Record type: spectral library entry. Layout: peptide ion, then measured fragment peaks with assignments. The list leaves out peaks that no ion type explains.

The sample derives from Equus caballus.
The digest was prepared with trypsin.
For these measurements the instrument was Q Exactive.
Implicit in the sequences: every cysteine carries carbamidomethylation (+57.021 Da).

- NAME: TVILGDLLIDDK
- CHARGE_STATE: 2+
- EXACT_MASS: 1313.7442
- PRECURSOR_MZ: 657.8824
M/Z | abundance | ion
129.103 | 0.325 | y_1-H2O
130.087 | 0.099 | y_1-NH3
147.113 | 0.319 | y_1
173.129 | 1.000 | a_2
201.124 | 0.754 | b_2
262.140 | 0.155 | y_2
286.140 | 0.240 | internal LGD
314.208 | 0.159 | b_3
377.167 | 0.109 | y_3
399.225 | 0.187 | internal ILGD
484.314 | 0.039 | b_5
490.252 | 0.105 | y_4
603.335 | 0.063 | y_5
716.420 | 0.083 | y_6
888.470 | 0.114 | y_8
1001.550 | 0.105 | y_9
1114.634 | 0.098 | y_10
$$$$
Estimated confidence: 99%

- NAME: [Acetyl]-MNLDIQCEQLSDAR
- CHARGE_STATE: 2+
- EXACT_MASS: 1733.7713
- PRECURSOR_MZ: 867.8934
M/Z | abundance | ion
101.072 | 0.131 | imm(Q)
102.055 | 0.134 | imm(E)
104.054 | 0.094 | imm(M)
146.064 | 0.391 | a_1
173.129 | 0.129 | internal LS-CO
174.059 | 0.813 | b_1
175.120 | 0.211 | y_1
183.113 | 0.116 | internal LS-H2O
200.140 | 0.235 | internal NL-CO
201.124 | 0.334 | internal LS
228.135 | 0.472 | internal NL
229.120 | 0.162 | internal LD
246.157 | 1.000 | y_2
288.102 | 0.917 | b_2
343.162 | 0.476 | internal NLD
361.184 | 0.109 | y_3
373.191 | 0.166 | a_3
401.186 | 0.237 | b_3
418.141 | 0.089 | internal QCE
448.217 | 0.166 | y_4
516.213 | 0.169 | b_4
561.301 | 0.144 | y_5
689.360 | 0.106 | y_6
818.403 | 0.138 | y_7
978.432 | 0.355 | y_8
1088.481 | 0.103 | y_9-H2O
1089.472 | 0.133 | y_9-NH3
1106.495 | 0.462 | y_9
1219.577 | 0.264 | y_10
1334.606 | 0.310 | y_11
$$$$
Estimated confidence: 99%